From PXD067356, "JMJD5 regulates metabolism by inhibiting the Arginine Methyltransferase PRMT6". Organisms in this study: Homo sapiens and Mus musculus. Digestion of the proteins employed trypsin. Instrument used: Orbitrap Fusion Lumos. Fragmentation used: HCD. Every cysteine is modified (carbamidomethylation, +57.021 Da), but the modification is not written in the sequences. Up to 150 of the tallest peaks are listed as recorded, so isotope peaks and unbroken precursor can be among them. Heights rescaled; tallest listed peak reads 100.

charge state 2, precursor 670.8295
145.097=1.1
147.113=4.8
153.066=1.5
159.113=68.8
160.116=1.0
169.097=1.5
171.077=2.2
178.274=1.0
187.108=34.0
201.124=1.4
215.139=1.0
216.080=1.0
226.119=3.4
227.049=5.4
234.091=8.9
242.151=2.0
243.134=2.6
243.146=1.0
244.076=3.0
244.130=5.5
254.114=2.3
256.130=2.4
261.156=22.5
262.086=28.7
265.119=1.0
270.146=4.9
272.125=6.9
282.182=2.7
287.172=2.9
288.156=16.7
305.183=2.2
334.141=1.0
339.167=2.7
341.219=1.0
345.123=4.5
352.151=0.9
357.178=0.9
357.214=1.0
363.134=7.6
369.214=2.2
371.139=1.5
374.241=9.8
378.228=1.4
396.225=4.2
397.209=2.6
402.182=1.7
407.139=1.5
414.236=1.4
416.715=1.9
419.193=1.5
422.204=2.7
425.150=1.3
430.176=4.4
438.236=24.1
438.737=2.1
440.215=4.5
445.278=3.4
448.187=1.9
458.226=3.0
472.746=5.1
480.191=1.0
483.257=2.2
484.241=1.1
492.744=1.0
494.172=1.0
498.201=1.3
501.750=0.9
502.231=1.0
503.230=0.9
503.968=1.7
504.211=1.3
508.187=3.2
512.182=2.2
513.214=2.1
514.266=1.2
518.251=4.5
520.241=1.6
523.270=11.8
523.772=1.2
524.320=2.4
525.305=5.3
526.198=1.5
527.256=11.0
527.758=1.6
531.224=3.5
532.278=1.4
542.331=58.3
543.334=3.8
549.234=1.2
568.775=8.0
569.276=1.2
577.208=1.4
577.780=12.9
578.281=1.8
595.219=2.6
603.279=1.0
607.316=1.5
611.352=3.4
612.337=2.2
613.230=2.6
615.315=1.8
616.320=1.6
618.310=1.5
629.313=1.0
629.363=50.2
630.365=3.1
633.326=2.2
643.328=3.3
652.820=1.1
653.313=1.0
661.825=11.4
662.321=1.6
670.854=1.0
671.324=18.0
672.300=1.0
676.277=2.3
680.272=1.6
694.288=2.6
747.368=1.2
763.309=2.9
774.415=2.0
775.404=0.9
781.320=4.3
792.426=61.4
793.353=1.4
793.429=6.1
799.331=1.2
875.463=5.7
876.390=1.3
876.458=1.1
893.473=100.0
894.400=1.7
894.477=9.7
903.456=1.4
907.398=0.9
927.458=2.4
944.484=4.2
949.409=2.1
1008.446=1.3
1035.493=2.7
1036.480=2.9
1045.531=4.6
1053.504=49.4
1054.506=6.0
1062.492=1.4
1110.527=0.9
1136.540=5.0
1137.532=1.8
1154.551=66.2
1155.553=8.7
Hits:
* SVTCTYSPALNK, 99%
Mods: only the fixed ones | Molecular formula: C57H93N15O20S | Calculated mass: 1339.6442 Da | Mass error: +0.2 ppm | Explained intensity: 82% | Protein match: Cellular tumor antigen p53 (TP53, P04637) | Position in protein: 121-132 | Taxon: Homo sapiens | Observed mass: 1339.644 Da | Order not shown by the fragments: S1-V2
Ion assignments: 147.11 -> y1, 159.11 -> a2, 160.12 -> a2 13C, 169.10 -> b2-H2O, 187.11 -> b2, 201.12 -> internal VT, 234.09 -> internal TC-CO, 243.15 -> y2-H2O, 244.08 -> internal TC-H2O, 244.13 -> y2-NH3, 256.13 -> internal SPA, 261.16 -> y2, 262.09 -> internal TC, 265.12 -> internal TY, 270.15 -> b3-H2O, 282.18 -> internal PAL, 288.16 -> b3, 334.14 -> internal TYS-H2O, 345.12 -> internal TCT-H2O, 352.15 -> internal TYS, 357.21 -> y3-NH3, 363.13 -> internal TCT, 369.21 -> internal SPAL, 374.24 -> y3, 396.23 -> internal PALN, 407.14 -> internal CTY-H2O, 419.19 -> internal YSPA, 425.15 -> internal CTY, 430.18 -> b4-H2O, 438.24 -> y8-H2O^2, 438.74 -> y8-H2O^2 13C, 445.28 -> y4, 448.19 -> b4, 512.18 -> internal CTYS, 518.25 -> y9-H2O^2, 525.31 -> y5-NH3, 526.20 -> internal TCTY, 527.26 -> y9^2, 527.76 -> y9^2 13C, 531.22 -> b5-H2O, 542.33 -> y5, 543.33 -> y5 13C, 549.23 -> b5, 568.78 -> y10-H2O^2, 569.28 -> y10-H2O^2 13C, 577.78 -> y10^2, 578.28 -> y10^2 13C, 611.35 -> y6-H2O, 612.34 -> y6-NH3, 618.31 -> y11-H2O^2, 629.36 -> y6, 630.37 -> y6 13C, 661.83 -> precursor-H2O^2, 694.29 -> b6-H2O, 774.42 -> y7-H2O, 775.40 -> y7-NH3, 781.32 -> b7-H2O, 792.43 -> y7, 793.43 -> y7 13C, 799.33 -> b7, 875.46 -> y8-H2O, 876.46 -> y8-H2O 13C, 893.47 -> y8, 894.48 -> y8 13C, 949.41 -> b9-H2O, 1035.49 -> y9-H2O, 1036.48 -> y9-NH3, 1053.50 -> y9, 1054.51 -> y9 13C, 1062.49 -> b10-H2O, 1136.54 -> y10-H2O, 1154.55 -> y10, 1155.55 -> y10 13C